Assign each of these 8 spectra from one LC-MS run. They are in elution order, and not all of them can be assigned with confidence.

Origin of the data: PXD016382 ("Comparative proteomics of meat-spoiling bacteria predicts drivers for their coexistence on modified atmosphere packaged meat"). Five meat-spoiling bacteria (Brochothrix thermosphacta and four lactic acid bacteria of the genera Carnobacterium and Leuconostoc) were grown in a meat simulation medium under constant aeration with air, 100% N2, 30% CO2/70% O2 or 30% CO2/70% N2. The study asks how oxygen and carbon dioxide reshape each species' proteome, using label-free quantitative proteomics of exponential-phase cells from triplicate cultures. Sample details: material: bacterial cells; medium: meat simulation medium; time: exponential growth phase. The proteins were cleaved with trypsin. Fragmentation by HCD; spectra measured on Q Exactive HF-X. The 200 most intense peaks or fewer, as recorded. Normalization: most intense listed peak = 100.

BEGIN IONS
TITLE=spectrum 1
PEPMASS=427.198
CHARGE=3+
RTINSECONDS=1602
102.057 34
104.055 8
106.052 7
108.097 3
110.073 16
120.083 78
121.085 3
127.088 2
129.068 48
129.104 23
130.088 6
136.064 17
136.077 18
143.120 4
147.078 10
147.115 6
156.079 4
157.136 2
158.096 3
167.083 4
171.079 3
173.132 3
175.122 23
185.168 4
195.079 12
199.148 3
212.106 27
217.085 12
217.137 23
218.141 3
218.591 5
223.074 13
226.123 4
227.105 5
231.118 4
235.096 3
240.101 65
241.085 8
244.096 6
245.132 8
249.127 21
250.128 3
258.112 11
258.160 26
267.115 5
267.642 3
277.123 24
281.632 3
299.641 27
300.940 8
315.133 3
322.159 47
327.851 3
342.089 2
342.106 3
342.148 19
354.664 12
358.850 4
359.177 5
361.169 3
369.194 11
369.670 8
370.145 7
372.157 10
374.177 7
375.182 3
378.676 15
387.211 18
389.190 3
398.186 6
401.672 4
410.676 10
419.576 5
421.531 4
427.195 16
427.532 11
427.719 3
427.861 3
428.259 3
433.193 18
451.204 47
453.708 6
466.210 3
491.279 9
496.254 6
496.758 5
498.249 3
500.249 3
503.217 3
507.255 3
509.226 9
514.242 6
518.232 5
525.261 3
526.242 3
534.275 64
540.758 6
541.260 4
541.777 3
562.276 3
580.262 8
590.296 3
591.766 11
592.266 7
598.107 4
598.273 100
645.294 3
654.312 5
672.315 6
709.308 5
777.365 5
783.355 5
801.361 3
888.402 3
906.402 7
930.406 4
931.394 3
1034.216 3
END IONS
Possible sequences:
* PFEEGGYKHES (highly likely)
Calculated mass: 1278.5517 Da; Cleavage: one end was not made by the enzyme
Marked peaks: 106.052 y1 +S, 235.096 y2 +E, 372.157 y3 +H, 500.249 y4 +K, 777.365 y7 +GGY, 389.190 y7(2+), 906.402 y8 +E, 453.708 y8(2+), 518.232 y9(2+) +E, 591.766 y10(2+) +F, 245.132 b2 +PF, 374.177 b3 +E, 503.217 b4 +E, 217.085 y2-H2O, 888.402 y8-H2O, 509.226 y9-H2O(2+), 514.242 b9-H2O(2+), 217.137 a2, 427.195 precursor(3+), 102.057 immonium E, 110.073 immonium H, 120.083 immonium F, 136.077 immonium Y, 121.085 immonium F iso1, 218.141 a2 iso1, 375.182 b3 iso1, 427.532 precursor(3+) iso1, 592.266 y10(2+) iso1

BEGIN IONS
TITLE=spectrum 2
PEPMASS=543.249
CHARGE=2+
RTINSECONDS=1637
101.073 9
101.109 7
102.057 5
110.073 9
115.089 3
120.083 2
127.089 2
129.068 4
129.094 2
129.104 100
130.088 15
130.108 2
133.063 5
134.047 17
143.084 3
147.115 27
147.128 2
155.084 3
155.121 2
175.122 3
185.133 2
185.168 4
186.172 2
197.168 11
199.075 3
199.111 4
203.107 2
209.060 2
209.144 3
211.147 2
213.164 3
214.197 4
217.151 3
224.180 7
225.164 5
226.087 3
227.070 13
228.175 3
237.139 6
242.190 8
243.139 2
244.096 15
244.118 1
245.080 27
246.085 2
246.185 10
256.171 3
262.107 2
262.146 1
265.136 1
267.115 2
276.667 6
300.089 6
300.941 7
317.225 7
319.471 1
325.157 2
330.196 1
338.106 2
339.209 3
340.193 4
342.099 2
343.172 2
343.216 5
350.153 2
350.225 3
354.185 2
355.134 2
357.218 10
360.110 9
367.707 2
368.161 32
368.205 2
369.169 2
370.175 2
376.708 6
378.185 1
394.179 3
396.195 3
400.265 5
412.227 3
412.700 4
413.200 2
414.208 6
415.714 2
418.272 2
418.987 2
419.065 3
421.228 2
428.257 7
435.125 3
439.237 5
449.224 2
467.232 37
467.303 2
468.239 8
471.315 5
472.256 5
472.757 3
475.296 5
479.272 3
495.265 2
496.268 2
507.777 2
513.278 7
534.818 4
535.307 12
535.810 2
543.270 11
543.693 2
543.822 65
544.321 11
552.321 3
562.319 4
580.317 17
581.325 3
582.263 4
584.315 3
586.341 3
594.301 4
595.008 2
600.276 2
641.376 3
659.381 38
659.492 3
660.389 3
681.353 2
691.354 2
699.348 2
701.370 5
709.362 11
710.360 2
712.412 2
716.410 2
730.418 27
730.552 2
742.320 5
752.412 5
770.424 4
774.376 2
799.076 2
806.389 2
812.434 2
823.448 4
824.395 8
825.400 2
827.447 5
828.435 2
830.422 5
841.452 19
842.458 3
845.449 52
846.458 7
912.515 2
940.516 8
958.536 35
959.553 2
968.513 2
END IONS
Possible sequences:
* TEHVIEDQD (almost certain)
Calculated mass: 1084.4673 Da; Cleavage: one end was not made by the enzyme
Marked peaks: 134.047 y1 +D, 262.107 y2 +Q, 368.161 b3 +TEH, 467.232 b4 +V, 580.317 b5 +I, 709.362 b6 +E, 824.395 b7 +D, 412.700 b7(2+), 244.096 y2-H2O, 245.080 y2-NH3, 360.110 y3-NH3, 350.153 b3-H2O, 449.224 b4-H2O, 691.354 b6-H2O, 203.107 a2, 439.237 a4, 552.321 a5, 350.225 internal HVI, 479.272 internal EHVI, 101.073 immonium Q, 102.057 immonium E, 110.073 immonium H, 246.085 y2-NH3 iso1, 413.200 b7(2+) iso1, 468.239 b4 iso1, 581.325 b5 iso1, 710.360 b6 iso1, 825.400 b7 iso1

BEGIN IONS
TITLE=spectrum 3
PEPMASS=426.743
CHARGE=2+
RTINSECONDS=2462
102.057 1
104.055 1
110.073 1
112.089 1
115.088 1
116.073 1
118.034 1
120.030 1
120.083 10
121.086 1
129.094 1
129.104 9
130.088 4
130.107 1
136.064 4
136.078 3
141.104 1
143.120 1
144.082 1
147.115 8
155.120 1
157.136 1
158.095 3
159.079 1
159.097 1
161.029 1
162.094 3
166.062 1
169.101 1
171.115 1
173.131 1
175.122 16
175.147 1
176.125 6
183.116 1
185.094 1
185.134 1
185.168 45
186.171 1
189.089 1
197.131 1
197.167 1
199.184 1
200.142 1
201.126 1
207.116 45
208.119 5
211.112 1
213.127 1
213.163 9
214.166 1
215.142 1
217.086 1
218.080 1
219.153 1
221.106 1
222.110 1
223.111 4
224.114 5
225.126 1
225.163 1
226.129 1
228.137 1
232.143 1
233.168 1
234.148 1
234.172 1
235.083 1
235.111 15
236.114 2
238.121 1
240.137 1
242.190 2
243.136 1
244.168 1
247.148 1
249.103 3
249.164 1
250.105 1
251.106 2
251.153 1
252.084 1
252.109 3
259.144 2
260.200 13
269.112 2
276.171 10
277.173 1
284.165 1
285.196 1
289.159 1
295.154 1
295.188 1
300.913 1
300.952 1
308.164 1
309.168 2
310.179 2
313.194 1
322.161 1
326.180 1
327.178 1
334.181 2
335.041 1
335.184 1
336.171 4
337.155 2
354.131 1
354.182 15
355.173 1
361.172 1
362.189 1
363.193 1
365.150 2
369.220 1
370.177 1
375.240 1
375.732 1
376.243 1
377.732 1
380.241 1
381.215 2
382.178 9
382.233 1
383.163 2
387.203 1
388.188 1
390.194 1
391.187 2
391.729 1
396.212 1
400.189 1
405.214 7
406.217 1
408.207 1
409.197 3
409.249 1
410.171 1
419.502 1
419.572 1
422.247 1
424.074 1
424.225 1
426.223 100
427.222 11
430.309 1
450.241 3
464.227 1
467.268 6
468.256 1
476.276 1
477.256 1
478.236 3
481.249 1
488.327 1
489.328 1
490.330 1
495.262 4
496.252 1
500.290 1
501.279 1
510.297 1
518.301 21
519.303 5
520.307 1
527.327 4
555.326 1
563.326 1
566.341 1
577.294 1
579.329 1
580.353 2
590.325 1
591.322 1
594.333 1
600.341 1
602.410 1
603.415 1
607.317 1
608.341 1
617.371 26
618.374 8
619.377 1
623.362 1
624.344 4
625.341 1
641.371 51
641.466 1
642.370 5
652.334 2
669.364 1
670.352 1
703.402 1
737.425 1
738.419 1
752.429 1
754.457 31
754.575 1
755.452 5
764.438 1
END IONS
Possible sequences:
* SFVLETR isolated at M+1 (almost certain)
Calculated mass: 850.4549 Da
Marked peaks: 175.122 y1 +R, 276.171 y2 +T, 405.214 y3 +E, 518.301 y4 +L, 617.371 y5 +V, 764.438 y6 +F, 235.111 b2 +SF, 334.181 b3 +V, 158.095 y1-NH3, 259.144 y2-NH3, 387.203 y3-H2O, 388.188 y3-NH3, 500.290 y4-H2O, 501.279 y4-NH3, 600.341 y5-NH3, 207.116 a2, 102.057 immonium E, 112.089 immonium R-NH3, 120.083 immonium F, 121.086 immonium F iso1, 208.119 a2 iso1, 236.114 b2 iso1, 277.173 y2 iso1, 335.184 b3 iso1, 406.217 y3 iso1, 519.303 y4 iso1, 520.307 y4 iso2, 618.374 y5 iso1, 619.377 y5 iso2

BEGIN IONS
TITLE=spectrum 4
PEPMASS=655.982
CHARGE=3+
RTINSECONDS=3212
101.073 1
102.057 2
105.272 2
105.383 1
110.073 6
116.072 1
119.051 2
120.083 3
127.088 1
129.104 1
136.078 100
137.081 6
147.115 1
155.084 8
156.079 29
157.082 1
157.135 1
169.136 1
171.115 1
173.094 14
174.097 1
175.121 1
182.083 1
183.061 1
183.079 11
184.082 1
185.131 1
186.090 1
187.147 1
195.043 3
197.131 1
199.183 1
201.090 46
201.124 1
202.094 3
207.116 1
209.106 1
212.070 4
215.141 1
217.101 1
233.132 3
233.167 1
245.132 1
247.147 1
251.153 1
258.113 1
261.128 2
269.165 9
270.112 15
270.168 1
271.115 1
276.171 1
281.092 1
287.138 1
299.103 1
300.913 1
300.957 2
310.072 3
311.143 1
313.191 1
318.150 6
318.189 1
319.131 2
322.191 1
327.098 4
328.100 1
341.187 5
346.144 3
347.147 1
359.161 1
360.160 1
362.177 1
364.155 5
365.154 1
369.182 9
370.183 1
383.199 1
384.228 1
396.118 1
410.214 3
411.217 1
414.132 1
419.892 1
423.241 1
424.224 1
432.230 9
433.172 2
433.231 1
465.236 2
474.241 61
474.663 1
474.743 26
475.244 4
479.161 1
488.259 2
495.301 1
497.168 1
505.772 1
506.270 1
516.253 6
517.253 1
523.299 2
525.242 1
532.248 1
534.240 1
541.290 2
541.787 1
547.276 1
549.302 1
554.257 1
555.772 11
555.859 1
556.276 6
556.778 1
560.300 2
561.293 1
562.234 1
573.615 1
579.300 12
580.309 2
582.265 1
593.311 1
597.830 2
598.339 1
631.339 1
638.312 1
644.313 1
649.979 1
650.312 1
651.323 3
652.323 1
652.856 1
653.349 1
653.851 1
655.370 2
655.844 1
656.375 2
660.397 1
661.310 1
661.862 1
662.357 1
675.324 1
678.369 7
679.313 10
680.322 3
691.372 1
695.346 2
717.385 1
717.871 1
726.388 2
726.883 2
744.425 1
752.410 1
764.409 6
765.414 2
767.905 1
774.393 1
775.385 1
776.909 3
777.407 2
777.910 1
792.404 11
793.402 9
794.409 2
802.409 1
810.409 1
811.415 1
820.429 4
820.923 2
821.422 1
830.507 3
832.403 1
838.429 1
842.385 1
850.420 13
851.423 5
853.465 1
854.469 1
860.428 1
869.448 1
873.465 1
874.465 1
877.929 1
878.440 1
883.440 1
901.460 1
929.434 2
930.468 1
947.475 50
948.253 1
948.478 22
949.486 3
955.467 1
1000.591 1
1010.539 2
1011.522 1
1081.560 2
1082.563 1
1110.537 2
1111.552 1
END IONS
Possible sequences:
* N(-17.03)NDSTEQIAHELAHTFR (less likely)
* NN(-17.03)DSTEQIAHELAHTFR (less likely)
Marked peaks, taking the likeliest candidate: 175.121 y1 +R, 322.191 y2 +F, 423.241 y3 +T, 560.300 y4 +H, 631.339 y5 +A, 744.425 y6 +L, 873.465 y7 +E, 1010.539 y8 +H, 505.772 y8(2+), 1081.560 y9 +A, 541.290 y9(2+), 597.830 y10(2+) +I, 661.862 y11(2+) +Q, 726.388 y12(2+) +E, 776.909 y13(2+) +T, 820.429 y14(2+) +S, 877.929 y15(2+) +D, 212.070 b2 +N(-17.03)N, 327.098 b3 +D, 414.132 b4 +S, 652.856 y11-H2O(2+), 653.349 y11-NH3(2+), 717.385 y12-H2O(2+), 717.871 y12-NH3(2+), 767.905 y13-H2O(2+), 811.415 y14-H2O(2+), 195.043 b2-NH3, 310.072 b3-NH3, 396.118 b4-H2O, 497.168 b5-H2O, 299.103 a3, 649.979 precursor-H2O(3+), 101.073 immonium Q, 102.057 immonium E, 110.073 immonium H, 120.083 immonium F, 328.100 b3 iso1, 506.270 y8(2+) iso1, 541.787 y9(2+) iso1, 650.312 precursor-H2O(3+) iso1, 653.851 y11-NH3(2+) iso1, 726.883 y12(2+) iso1, 777.407 y13(2+) iso1, 777.910 y13(2+) iso2, 820.923 y14(2+) iso1, 821.422 y14(2+) iso2, 874.465 y7 iso1, 1082.563 y9 iso1

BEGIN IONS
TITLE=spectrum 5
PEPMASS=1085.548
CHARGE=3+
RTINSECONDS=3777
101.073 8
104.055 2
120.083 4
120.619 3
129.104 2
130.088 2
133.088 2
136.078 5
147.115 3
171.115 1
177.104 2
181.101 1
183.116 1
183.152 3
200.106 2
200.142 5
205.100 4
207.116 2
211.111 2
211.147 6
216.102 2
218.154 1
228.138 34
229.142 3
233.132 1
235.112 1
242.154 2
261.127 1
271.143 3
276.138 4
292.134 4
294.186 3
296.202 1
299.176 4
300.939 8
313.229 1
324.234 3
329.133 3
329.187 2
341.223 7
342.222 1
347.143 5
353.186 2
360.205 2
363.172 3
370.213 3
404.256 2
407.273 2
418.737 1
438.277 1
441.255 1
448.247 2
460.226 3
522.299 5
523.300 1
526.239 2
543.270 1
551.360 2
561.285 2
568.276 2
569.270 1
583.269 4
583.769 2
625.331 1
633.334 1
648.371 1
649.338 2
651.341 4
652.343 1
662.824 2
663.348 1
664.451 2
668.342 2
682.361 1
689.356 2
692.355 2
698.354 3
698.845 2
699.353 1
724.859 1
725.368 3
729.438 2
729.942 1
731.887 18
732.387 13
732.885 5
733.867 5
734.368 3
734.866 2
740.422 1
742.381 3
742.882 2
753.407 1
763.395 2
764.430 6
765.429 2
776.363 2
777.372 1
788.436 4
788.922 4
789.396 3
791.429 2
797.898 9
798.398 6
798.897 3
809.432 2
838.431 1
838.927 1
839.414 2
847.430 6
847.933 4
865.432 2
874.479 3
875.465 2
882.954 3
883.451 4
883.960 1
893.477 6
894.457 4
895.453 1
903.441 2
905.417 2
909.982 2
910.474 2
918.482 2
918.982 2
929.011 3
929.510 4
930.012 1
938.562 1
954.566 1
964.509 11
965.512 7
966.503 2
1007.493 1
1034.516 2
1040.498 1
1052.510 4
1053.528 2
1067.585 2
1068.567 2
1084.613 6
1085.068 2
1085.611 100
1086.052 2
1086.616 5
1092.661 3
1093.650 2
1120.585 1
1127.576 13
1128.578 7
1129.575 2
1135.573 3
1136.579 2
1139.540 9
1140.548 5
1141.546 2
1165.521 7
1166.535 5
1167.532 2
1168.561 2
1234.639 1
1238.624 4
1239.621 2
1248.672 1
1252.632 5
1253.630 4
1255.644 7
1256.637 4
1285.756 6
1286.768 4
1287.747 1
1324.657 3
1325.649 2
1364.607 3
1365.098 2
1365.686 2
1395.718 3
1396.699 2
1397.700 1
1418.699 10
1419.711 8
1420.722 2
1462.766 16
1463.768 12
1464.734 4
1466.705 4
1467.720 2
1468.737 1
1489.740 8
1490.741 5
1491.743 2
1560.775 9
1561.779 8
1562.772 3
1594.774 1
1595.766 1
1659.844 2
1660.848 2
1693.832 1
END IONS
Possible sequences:
* MSQLTDQVHQGVAAQVAAYQYAELEDLFK isolated at M+1 (almost certain)
Calculated mass: 3252.5761 Da
Marked peaks: 147.115 y1 +K, 294.186 y2 +F, 407.273 y3 +L, 522.299 y4 +D, 651.341 y5 +E, 764.430 y6 +L, 893.477 y7 +E, 964.509 y8 +A, 1127.576 y9 +Y, 1255.644 y10 +Q, 1418.699 y11 +Y, 1489.740 y12 +A, 1560.775 y13 +A, 1659.844 y14 +V, 894.457 y15(2+) +Q, 347.143 b3 +MSQ, 460.226 b4 +L, 561.285 b5 +T, 903.441 b8 +DQV, 1040.498 b9 +H, 1168.561 b10 +Q, 1324.657 b12 +GV, 662.824 b12(2+), 698.354 b13(2+) +A, 1466.705 b14 +A, 733.867 b14(2+), 1594.774 b15 +Q, 797.898 b15(2+), 1693.832 b16 +V, 847.430 b16(2+), 882.954 b17(2+) +A, 918.482 b18(2+) +A, 129.104 y1-H2O, 130.088 y1-NH3, 633.334 y5-H2O, 875.465 y7-H2O, 1238.624 y10-NH3, 329.133 b3-H2O, 543.270 b5-H2O, 724.859 b14-H2O(2+), 789.396 b15-NH3(2+), 838.431 b16-H2O(2+), 228.138 internal GVA, 242.154 internal VAA, 271.143 internal AAQ, 299.176 internal AQV, 329.187 internal SQL, 363.172 internal AYQ, 370.213 internal VAAQ, 526.239 internal AYQY, 101.073 immonium Q, 104.055 immonium M, 120.083 immonium F, 136.078 immonium Y, 229.142 internal GVA iso1, 523.300 y4 iso1, 652.343 y5 iso1, 734.368 b14(2+) iso1, 734.866 b14(2+) iso2, 765.429 y6 iso1, 798.398 b15(2+) iso1, 798.897 b15(2+) iso2, 838.927 b16-H2O(2+) iso1, 847.933 b16(2+) iso1, 883.451 b17(2+) iso1, 883.960 b17(2+) iso2, 918.982 b18(2+) iso1, 965.512 y8 iso1, 1128.578 y9 iso1, 1129.575 y9 iso2, 1239.621 y10-NH3 iso1, 1256.637 y10 iso1, 1419.711 y11 iso1, 1420.722 y11 iso2, 1467.720 b14 iso1, 1490.741 y12 iso1, 1491.743 y12 iso2, 1561.779 y13 iso1, 1562.772 y13 iso2, 1595.766 b15 iso1, 1660.848 y14 iso1

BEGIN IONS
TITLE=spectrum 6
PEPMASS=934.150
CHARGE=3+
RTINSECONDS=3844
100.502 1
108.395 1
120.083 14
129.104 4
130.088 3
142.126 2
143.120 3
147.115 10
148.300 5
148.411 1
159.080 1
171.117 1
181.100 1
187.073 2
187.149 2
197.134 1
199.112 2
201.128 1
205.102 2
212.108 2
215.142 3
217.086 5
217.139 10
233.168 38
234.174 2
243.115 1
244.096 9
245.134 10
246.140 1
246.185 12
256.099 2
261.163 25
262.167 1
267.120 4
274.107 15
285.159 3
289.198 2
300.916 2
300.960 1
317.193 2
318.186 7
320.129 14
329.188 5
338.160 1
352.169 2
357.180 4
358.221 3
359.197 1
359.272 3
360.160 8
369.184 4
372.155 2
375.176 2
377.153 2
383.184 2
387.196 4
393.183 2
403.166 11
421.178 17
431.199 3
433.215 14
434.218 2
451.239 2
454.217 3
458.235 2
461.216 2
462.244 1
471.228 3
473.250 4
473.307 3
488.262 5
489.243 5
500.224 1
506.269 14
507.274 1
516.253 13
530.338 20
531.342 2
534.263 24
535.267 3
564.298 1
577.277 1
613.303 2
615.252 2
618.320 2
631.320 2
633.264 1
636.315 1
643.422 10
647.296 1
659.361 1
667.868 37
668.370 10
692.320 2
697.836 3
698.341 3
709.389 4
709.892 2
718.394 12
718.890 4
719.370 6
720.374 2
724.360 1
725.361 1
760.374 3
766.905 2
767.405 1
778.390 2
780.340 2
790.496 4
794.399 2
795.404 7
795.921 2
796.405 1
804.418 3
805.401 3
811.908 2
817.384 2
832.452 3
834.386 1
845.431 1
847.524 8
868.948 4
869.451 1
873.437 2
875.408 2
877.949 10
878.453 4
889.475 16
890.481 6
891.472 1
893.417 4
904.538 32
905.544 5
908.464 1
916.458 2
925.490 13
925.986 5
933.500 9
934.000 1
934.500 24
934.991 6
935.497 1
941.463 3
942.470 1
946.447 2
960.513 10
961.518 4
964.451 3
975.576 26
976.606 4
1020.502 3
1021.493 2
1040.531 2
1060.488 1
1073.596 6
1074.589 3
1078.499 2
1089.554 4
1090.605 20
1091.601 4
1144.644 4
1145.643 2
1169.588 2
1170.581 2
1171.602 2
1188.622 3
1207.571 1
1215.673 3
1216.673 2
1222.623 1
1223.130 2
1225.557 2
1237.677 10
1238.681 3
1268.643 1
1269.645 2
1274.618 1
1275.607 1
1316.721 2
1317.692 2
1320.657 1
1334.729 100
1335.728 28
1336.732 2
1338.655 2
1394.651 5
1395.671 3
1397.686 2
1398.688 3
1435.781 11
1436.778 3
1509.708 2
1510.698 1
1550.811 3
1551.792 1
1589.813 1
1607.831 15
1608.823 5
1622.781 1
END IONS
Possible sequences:
* EMVVRYYGLNHFGWWTDIRDLK isolated at M+2 (less likely)
Marked peaks: 147.115 y1 +K, 1170.581 y18(2+), 1269.645 y20(2+) +VV, 360.160 b3 +EMV, 778.390 b6 +VRY, 941.463 b7 +Y, 471.228 b7(2+), 613.303 b10(2+) +GLN, 1509.708 b12 +HF, 1020.502 b16(2+), 130.088 y1-NH3, 760.374 b6-H2O, 1207.571 b10-H2O, 120.083 immonium F, 942.470 b7 iso1

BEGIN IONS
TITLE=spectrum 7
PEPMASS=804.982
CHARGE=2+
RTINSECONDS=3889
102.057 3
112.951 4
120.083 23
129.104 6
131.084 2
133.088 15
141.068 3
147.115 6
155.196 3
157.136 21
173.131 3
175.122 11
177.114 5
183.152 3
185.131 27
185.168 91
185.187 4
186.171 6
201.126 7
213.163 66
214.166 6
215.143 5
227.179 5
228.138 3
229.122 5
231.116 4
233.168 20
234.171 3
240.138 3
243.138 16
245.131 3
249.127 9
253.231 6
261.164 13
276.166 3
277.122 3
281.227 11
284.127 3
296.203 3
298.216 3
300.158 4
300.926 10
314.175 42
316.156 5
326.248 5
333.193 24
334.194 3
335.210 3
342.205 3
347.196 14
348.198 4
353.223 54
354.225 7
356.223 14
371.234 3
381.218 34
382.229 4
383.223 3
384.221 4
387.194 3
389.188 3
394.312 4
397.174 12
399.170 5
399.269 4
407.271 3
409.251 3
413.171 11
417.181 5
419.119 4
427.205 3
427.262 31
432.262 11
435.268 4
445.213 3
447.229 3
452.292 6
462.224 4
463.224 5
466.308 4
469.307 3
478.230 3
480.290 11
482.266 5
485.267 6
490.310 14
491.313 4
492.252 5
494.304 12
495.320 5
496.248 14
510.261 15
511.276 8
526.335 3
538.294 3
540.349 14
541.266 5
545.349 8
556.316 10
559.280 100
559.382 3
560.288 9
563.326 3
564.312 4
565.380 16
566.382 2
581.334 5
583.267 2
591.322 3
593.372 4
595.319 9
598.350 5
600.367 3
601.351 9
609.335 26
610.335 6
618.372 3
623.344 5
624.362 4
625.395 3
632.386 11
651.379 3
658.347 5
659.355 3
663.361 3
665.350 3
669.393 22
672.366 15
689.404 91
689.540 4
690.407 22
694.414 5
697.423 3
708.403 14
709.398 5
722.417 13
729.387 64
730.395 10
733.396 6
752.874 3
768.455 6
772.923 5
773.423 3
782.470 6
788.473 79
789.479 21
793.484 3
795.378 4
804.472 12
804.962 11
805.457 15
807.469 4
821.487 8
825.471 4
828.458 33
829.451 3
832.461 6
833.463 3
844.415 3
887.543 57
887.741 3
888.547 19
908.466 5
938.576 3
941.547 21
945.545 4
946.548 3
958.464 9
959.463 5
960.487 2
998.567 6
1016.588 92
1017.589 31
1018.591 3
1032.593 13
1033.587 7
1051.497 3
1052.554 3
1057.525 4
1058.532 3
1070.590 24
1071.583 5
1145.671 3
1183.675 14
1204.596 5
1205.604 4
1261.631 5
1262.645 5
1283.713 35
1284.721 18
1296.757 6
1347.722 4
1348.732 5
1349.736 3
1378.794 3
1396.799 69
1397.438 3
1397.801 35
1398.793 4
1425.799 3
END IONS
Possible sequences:
* LVLD(-18.01)GIEVVGSLVGTR (highly likely)
Calculated mass: 1607.9247 Da
Marked peaks: 175.122 y1 +R, 333.193 y3 +GT, 432.262 y4 +V, 545.349 y5 +L, 632.386 y6 +S, 689.404 y7 +G, 788.473 y8 +V, 887.543 y9 +V, 1016.588 y10 +E, 1283.713 y13 +D(-18.01)GI, 1396.799 y14 +L, 213.163 b2 +LV, 326.248 b3 +L, 480.290 b5 +D(-18.01)G, 593.372 b6 +I, 722.417 b7 +E, 821.487 b8 +V, 435.268 y9-H2O(2+), 1378.794 y14-H2O, 185.168 a2, 452.292 a5, 565.380 a6, 300.158 internal GIE, 342.205 internal IEV, 371.234 internal LVGT, 381.218 internal LD(-18.01)GI, 397.174 internal D(-18.01)GIE, 102.057 immonium E, 186.171 a2 iso1, 214.166 b2 iso1, 334.194 y3 iso1, 566.382 a6 iso1, 690.407 y7 iso1, 789.479 y8 iso1, 888.547 y9 iso1, 1017.589 y10 iso1, 1018.591 y10 iso2, 1284.721 y13 iso1, 1397.801 y14 iso1, 1398.793 y14 iso2

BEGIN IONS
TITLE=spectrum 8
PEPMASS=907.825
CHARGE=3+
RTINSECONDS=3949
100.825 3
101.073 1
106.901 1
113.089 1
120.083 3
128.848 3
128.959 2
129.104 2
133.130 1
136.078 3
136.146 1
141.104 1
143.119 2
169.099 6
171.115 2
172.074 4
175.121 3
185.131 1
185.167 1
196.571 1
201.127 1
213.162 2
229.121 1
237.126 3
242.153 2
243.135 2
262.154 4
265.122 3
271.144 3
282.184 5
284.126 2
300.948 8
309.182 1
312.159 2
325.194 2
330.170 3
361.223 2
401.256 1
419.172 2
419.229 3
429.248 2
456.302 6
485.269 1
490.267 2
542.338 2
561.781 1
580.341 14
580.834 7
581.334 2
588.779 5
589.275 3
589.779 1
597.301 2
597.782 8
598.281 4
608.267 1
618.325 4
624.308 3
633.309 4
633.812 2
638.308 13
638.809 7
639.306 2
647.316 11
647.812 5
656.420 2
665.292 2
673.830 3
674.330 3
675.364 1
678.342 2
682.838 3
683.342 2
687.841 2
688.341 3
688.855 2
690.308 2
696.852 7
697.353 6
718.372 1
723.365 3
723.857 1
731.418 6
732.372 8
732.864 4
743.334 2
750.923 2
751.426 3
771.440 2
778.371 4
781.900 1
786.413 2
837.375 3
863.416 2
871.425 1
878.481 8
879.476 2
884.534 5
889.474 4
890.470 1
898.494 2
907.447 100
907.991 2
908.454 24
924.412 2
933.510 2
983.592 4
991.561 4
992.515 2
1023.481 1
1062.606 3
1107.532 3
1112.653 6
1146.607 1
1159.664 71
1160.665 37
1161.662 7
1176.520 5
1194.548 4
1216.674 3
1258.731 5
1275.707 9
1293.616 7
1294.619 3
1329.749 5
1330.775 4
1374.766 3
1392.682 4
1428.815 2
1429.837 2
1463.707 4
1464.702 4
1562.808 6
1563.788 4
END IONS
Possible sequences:
* GNVPSH(+57.02)TEIDSVVAVPALFLQEVSR (about even)
* GNVPSHTE(+57.02)IDSVVAVPALFLQEVSR (less likely)
* GNVPSHTEID(+57.02)SVVAVPALFLQEVSR (less likely)
Marked peaks, taking the likeliest candidate: 175.121 y1 +R, 262.154 y2 +S, 361.223 y3 +V, 490.267 y4 +E, 618.325 y5 +Q, 731.418 y6 +L, 878.481 y7 +F, 991.561 y8 +L, 1062.606 y9 +A, 1159.664 y10 +P, 580.341 y10(2+), 1258.731 y11 +V, 1329.749 y12 +A, 1428.815 y13 +V, 1275.707 y23(2+), 172.074 b2 +GN, 271.144 b3 +V, 1107.532 b10, 1194.548 b11 +S, 597.782 b11(2+), 1293.616 b12 +V, 647.316 b12(2+), 1392.682 b13 +V, 696.852 b13(2+), 1463.707 b14 +A, 732.372 b14(2+), 1562.808 b15 +V, 781.900 b15(2+), 237.126 y4-NH3(2+), 1176.520 b11-H2O, 588.779 b11-H2O(2+), 638.308 b12-H2O(2+), 687.841 b13-H2O(2+), 688.341 b13-NH3(2+), 723.365 b14-H2O(2+), 723.857 b14-NH3(2+), 141.104 internal PA-CO, 143.119 internal VA-CO, 169.099 internal PA, 171.115 internal VA, 185.131 internal AL, 201.127 internal ID-CO, 229.121 internal ID, 242.153 internal LQ, 243.135 internal EI, 282.184 internal PAL, 542.338 internal PALFL, 101.073 immonium Q, 120.083 immonium F, 589.275 b11-H2O(2+) iso1, 589.779 b11-H2O(2+) iso2, 598.281 b11(2+) iso1, 638.809 b12-H2O(2+) iso1, 639.306 b12-H2O(2+) iso2, 647.812 b12(2+) iso1, 697.353 b13(2+) iso1, 1160.665 y10 iso1, 1161.662 y10 iso2, 1294.619 b12 iso1, 1464.702 b14 iso1